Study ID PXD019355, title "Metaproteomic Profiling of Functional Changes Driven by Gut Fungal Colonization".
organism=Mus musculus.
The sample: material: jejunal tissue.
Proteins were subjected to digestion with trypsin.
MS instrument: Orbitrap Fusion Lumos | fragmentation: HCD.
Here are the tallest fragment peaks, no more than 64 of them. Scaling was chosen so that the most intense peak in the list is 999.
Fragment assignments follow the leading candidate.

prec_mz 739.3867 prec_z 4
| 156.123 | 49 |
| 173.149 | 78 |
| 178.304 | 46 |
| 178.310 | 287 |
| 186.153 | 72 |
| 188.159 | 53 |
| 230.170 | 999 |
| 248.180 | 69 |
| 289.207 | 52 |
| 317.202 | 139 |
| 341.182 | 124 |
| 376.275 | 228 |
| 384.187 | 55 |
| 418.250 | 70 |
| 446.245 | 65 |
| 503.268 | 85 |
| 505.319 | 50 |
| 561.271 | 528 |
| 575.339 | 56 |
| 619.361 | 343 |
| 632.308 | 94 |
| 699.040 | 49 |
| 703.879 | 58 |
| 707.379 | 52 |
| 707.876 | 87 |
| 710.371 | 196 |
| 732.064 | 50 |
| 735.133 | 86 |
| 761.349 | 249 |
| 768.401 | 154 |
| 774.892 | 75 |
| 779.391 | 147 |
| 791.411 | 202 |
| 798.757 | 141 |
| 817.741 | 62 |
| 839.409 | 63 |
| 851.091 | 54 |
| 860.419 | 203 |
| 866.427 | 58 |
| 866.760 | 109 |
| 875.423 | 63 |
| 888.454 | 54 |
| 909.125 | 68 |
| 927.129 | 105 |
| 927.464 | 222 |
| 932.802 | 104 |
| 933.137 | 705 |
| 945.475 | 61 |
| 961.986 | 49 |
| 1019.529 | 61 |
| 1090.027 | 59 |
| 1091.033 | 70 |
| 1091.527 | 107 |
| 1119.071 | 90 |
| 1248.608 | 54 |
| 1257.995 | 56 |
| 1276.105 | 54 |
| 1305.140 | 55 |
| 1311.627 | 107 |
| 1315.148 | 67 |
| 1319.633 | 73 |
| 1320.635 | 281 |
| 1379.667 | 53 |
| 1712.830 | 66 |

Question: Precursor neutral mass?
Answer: 2953.518 Da = 4 × (m/z − 1.00728).

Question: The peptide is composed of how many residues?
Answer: It contains 18 residues.

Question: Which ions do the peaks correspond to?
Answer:
230.170	intact tag
561.271	b3
619.361	y3
761.349	b5
376.275	y1
860.419	b6
791.411	y5
710.371	b9^2
768.401	y9^2
779.391	b15^3
798.757	y15^3
317.202	b1
632.308	b4
735.133	precursor-17^4
774.892	b10^2
418.250	a2
446.245	b2
839.409	b11^2
703.879	y8^2
289.207	a1
732.064	y13^3
505.319	y2
699.040	y12^3

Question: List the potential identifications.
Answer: (+229.16)-SEDAEVSK(+229.16)DEEEK(+229.16)GDNEK(+229.16), near certain, 99%

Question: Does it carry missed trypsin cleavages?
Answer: The missed-cleavage count is 2, with no cut after K8 and K13.

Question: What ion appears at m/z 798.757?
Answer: Assignment for m/z 798.757: y15^3, i.e. the last 15 residues (AEVSKDEEEKGDNEK), charge 3+.

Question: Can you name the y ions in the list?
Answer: y1, y2, y3, y5, y8, y9, y12, y13 and y15.